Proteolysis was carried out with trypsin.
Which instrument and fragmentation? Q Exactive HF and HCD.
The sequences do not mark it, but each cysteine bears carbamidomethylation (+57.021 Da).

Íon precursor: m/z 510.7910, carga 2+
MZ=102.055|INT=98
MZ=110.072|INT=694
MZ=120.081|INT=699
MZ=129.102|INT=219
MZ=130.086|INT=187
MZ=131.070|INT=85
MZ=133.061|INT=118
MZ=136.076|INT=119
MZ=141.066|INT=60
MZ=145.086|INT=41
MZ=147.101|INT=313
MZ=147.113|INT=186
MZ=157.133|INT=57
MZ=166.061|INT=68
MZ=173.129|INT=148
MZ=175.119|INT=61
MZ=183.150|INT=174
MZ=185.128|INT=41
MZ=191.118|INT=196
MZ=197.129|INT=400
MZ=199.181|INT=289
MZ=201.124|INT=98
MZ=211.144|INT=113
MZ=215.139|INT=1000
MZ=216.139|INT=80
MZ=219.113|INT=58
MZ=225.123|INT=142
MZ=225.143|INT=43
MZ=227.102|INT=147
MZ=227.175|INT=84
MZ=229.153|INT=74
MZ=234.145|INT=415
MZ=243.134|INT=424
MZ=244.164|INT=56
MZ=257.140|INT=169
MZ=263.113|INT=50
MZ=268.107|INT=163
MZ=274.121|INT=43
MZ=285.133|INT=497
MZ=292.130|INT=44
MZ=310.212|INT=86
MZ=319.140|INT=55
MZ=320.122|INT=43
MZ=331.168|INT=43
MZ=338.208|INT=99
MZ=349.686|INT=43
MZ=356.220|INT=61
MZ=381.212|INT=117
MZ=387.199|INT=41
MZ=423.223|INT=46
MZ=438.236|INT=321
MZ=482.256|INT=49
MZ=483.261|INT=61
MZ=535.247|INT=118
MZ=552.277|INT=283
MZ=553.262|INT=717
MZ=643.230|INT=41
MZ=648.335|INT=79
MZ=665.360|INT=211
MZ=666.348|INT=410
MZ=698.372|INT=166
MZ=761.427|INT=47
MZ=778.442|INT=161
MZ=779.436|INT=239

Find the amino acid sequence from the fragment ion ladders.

The precursor appears at m/z 510.7910 with charge 2+; its neutral mass is 1019.567 Da.

The y ions, taken from the C-terminus, build up from water plus a proton (19.018):
y1 147.113: +128.095 = K
y2 234.145: +87.032 = S
y3 381.212: +147.067 = F
y4 438.236: +57.024 = G
y5 552.277: +114.041 = N
y6 665.360: +113.083 = L/I
y7 778.442: +113.082 = L/I
Remainder from the last y ion to MH+: 242.13 = a gap that fits E + L/I, or K + N (order open)

From a start of one proton (1.007), the b ions read from the N-terminal end:
b2 243.134: +242.127 = a gap that fits E + L/I, or K + N (order open)
b3 356.220: +113.086 = L/I

What the steps support is (242.127 Da)LLNGFSK; they leave the rest open. Each L may be isoleucine.

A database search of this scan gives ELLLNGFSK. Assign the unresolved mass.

EL weighs 242.127, for the gap of 242.127.
Peptide mass: 1019.565 Da (calculated).

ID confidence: 99%
Fragment matches: 102.06 = a1; 120.08 = imm. F; 129.10 = y1-H2O; 130.09 = y1-NH3; 147.11 = y1; 199.18 = LL-CO internal; 215.14 = a2; 225.12 = b2-H2O; 227.18 = LL internal; 234.15 = y2; 243.13 = b2; 292.13 = GFS internal; 319.14 = NGF internal; 338.21 = b3-H2O; 356.22 = b3; 381.21 = y3; 438.24 = y4; 535.25 = y5-NH3; 552.28 = y5; 648.34 = y6-NH3; 665.36 = y6; 761.43 = y7-NH3; 778.44 = y7